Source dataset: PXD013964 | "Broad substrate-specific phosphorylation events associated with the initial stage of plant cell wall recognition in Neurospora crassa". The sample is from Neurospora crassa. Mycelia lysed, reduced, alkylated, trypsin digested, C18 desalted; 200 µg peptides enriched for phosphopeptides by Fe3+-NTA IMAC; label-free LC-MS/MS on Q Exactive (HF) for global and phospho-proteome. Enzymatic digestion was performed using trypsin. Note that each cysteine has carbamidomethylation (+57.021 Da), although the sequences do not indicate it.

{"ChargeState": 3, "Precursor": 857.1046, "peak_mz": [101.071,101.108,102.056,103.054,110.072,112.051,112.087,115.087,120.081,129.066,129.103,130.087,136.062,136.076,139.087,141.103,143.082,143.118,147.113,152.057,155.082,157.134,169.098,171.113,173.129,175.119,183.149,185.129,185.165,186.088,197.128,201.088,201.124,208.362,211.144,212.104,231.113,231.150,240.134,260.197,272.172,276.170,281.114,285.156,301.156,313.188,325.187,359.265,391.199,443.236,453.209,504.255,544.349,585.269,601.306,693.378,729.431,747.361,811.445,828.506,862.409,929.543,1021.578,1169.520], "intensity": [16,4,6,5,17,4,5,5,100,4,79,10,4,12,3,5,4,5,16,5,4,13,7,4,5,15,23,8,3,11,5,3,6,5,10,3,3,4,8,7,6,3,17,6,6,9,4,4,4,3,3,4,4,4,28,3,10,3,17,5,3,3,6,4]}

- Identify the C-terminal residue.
  It is lysine (K).

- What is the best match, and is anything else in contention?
  * KFDASYDRGEPLNFTVGQGQVIK	near certain, 99%

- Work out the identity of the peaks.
  120.081: imm(F)
129.103: y1-H2O
147.113: y1
101.071: imm(Q)
136.076: imm(Y)
729.431: y7
130.087: y1-NH3
260.197: y2
102.056: imm(E)
285.156: int VGQ
112.087: imm(R-NH3)
828.506: y8
1169.520: b10
325.187: int PLN
585.269: b10 2+
544.349: y5
101.108: a1
391.199: b3
359.265: y3
929.543: y9
276.170: b2
862.409: b15-H2O 2+
747.361: b13 2+